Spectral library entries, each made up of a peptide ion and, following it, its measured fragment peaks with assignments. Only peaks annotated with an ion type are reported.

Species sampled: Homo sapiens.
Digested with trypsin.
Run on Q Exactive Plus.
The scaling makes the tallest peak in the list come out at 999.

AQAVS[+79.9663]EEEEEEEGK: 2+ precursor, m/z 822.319
129.102 130 y1-18
147.113 55 y1
172.107 46 a2
183.076 401 b2-17
186.123 47 y2-18
200.103 999 b2
204.134 221 y2
241.082 58 int(EE-18)
254.113 67 b3-17
259.092 70 int(EE)
271.139 728 b3
299.170 24 int(QAV)
315.166 121 y3-18
333.176 128 y3
370.125 60 int(EEE-18)
388.132 54 int(EEE)
444.208 78 y4-18
462.218 175 y4
568.265 44 b6-98
573.249 52 y5-18
588.729 61 y10-98^2
591.260 186 y5
638.260 162 y11-98^2
673.782 215 y12-98^2
702.294 67 y6-18
720.301 247 y6
849.344 263 y7
960.376 97 y8-18
978.386 283 y8
1176.451 528 y10-98
1275.520 499 y11-98
1346.557 629 y12-98
Conf.: 99%